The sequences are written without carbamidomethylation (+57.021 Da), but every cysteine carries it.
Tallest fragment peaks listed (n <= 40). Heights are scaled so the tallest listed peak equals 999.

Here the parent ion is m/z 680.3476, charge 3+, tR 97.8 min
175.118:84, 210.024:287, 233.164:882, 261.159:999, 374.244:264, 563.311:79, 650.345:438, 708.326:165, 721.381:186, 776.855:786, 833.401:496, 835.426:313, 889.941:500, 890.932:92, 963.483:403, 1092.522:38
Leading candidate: IFILHADHEQNASTSTVR
Confidence in the match: confident, 99%
Mods: none | Chemical formula: C88H139N27O29 | Calculated mass: 2038.0232 Da | Matched intensity: 94% | Taxon: Pseudomonas putida | Measured neutral mass: 2038.021 Da
Matched peaks: b2 (261.159), a2 (233.164), y14++ (776.855), y16++ (889.941), y15++ (833.401), y6 (650.345), y9 (963.483), y8 (835.426), b3 (374.244), y7 (721.381), y13++ (708.326), y1 (175.118), y5 (563.311), y10 (1092.522)

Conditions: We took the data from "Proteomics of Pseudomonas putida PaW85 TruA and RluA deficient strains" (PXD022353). Taxon: Pseudomonas putida KT2440. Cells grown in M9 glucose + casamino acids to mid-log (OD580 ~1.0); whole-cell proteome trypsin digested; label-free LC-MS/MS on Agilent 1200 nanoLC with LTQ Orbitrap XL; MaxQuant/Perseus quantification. Sample conditions: strain: PaW85 (KT2440 isogenic); material: whole cells; genotype: rluA deletion; medium: M9 glucose + casamino acids; time: mid-log phase. enzyme=trypsin. Instrument = LTQ Orbitrap XL.